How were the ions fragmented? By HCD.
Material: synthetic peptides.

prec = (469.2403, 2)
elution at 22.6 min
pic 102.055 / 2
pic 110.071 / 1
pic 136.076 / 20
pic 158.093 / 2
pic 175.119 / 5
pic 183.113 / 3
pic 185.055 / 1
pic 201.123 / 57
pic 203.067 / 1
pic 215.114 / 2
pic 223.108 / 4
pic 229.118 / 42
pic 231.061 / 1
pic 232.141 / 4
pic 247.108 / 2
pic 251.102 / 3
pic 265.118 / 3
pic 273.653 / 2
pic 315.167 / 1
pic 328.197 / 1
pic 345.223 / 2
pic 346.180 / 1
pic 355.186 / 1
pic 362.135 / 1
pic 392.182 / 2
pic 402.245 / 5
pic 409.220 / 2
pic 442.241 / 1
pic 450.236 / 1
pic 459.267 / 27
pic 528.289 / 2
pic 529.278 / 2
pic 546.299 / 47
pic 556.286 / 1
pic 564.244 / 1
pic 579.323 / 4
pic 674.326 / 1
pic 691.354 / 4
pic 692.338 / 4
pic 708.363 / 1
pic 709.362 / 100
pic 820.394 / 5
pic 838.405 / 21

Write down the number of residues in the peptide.
9 residues in total.

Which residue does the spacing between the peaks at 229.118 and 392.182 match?
The step is 163.064; tyrosine (Y) has residue mass 163.063 and matches it.

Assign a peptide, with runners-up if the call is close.
VEYSGGLGR
Match confidence: very strong, 99%
Next best: none close

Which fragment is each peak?
102.055 Imm-E, 136.076 Imm-Y, 158.093 y1-17, 175.119 y1, 201.123 a2, 215.114 y2-17, 223.108 int(YS-28), 229.118 b2, 232.141 y2, 251.102 int(YS), 273.653 y6^2+, 315.167 int(SGGL), 328.197 y3-17, 345.223 y3, 346.180 y7-18^2+, 355.186 y7^2+, 392.182 b3, 402.245 y4, 442.241 y5-17, 459.267 y5, 528.289 y6-18, 529.278 y6-17, 546.299 y6, 691.354 y7-18, 692.338 y7-17, 709.362 y7, 820.394 y8-18, 838.405 y8